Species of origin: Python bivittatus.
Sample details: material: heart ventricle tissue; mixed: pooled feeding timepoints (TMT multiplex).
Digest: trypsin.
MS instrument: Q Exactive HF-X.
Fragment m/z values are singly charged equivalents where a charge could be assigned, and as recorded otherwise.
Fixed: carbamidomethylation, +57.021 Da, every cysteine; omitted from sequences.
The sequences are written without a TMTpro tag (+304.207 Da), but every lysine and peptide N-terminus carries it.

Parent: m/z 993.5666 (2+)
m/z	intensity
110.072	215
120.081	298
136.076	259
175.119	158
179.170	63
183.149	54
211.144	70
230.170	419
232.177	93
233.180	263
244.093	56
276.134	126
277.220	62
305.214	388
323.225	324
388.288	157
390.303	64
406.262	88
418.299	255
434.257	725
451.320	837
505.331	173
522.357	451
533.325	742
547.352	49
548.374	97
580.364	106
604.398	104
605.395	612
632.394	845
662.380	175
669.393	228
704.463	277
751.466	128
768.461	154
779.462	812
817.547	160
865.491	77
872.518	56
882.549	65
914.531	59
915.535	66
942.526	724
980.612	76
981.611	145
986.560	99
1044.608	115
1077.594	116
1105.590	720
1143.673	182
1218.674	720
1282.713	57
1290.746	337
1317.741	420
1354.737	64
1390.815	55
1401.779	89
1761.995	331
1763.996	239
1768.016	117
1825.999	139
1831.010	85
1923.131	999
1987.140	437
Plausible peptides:
#1 EVVFYYLVM(ox)AK [0.99]
Chemical formula: C83[13C]14H150N14[15N]4O23S; Monoisotopic mass: 1985.1193 Da; Share of listed intensity explained: 65%; Backbone bonds with an ion: 10 of 10; Organism: Python bivittatus; Precursor neutral mass: 1985.119 Da
Matched peaks:
110.072	215	none
120.081	298	imm. F
136.076	259	imm. Y
175.119	158	none
179.170	63	none
183.149	54	none
211.144	70	none
230.170	419	none
232.177	93	none
233.180	263	none
244.093	56	none
276.134	126	none
277.220	62	none
305.214	388	intact tag
323.225	324	none
388.288	157	none
390.303	64	none
406.262	88	a1+
418.299	255	none
434.257	725	b1+
451.320	837	y1+
505.331	173	a2+
522.357	451	y2+
533.325	742	b2+
547.352	49	none
548.374	97	none
580.364	106	none
604.398	104	a3+
605.395	612	y3-CH4SO+
632.394	845	b3+
662.380	175	none
669.393	228	y3+
704.463	277	y4-CH4SO+
751.466	128	a4+
768.461	154	y4+
779.462	812	b4+
817.547	160	y5-CH4SO+
865.491	77	none
872.518	56	none
882.549	65	none
914.531	59	a5+
915.535	66	a5+ isotope
942.526	724	b5+
980.612	76	y6-CH4SO+
981.611	145	none
986.560	99	none
1044.608	115	y6+
1077.594	116	a6+
1105.590	720	b6+
1143.673	182	y7-CH4SO+
1218.674	720	b7+
1282.713	57	none
1290.746	337	y8-CH4SO+
1317.741	420	b8+
1354.737	64	y8+
1390.815	55	none
1401.779	89	none
1761.995	331	none
1763.996	239	none
1768.016	117	none
1825.999	139	none
1831.010	85	none
1923.131	999	none
1987.140	437	none